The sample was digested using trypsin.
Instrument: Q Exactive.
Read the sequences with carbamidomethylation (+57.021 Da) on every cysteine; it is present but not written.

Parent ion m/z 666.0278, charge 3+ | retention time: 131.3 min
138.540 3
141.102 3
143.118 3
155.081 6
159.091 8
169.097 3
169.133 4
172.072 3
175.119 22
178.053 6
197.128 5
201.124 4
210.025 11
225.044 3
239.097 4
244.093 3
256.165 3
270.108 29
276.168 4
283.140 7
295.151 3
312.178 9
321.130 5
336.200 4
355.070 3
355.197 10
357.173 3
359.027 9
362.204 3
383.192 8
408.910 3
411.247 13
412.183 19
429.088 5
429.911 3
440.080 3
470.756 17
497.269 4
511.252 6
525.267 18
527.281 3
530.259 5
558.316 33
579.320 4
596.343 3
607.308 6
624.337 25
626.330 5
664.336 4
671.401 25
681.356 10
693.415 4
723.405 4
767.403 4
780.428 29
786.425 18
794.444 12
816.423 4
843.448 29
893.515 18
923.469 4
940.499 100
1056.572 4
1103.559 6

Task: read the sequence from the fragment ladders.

From precursor m/z 666.0278 and charge 3+, the neutral mass comes to 1995.062 Da.

The y series goes from the C-terminus, and its starting value is water plus a proton (19.018):
y1 175.119: +156.101 = R
y2 312.178: +137.059 = H
y3 411.247: +99.069 = V
y4 558.316: +147.069 = F
y5 671.401: +113.085 = L/I
y6 786.425: +115.024 = D
y7 843.448: +57.023 = G
y8 940.499: +97.051 = P
y9 1103.559: +163.060 = Y
Taking the last y ion from MH+ leaves 892.51 = an unassigned stretch

Series: b; read from: N-terminus; start: a proton (1.007):
b2 197.128: +196.121 = maybe P + V; order not shown
b? 511.252: +314.124 = maybe Q + W; order not shown
b? 624.337: +113.085 = L/I
b? 723.405: +99.068 = V
b? 780.428: +57.023 = G
b? 893.515: +113.087 = L/I
b? 1056.572: +163.057 = Y

These singly charged ions give only part of the sequence: [196.121 Da][314.124 Da]LVGLYPGDLFVHR. Each L may be isoleucine.

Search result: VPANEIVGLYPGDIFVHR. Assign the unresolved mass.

The gap of 196.121 is VP, calculated 196.121.
The gap of 314.124 is ANE, calculated 314.123.
The whole peptide comes to 1995.058 Da, against 1995.062 measured.

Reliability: 98%
Peak assignments:
y1: 175.12
y2: 312.18
y3: 411.25
y4: 558.32
y5: 671.40
y5 2+: 336.20
y6: 786.43
y7: 843.45
y8: 940.50
y8 2+: 470.76
y9: 1103.56
b2: 197.13
b5: 511.25
b6: 624.34
b7: 723.41
b8: 780.43
b9: 893.52
b10: 1056.57
y2-NH3: 295.15
y8-NH3: 923.47
b6-NH3: 607.31
a2: 169.13
a6: 596.34
int. PA-CO: 141.10
int. PG: 155.08
int. PA: 169.10
int. NE: 244.09
int. PGD: 270.11
int. PAN: 283.14
int. PGDI: 383.19
int. PANE: 412.18
int. PANEI: 525.27
int. PGDIF: 530.26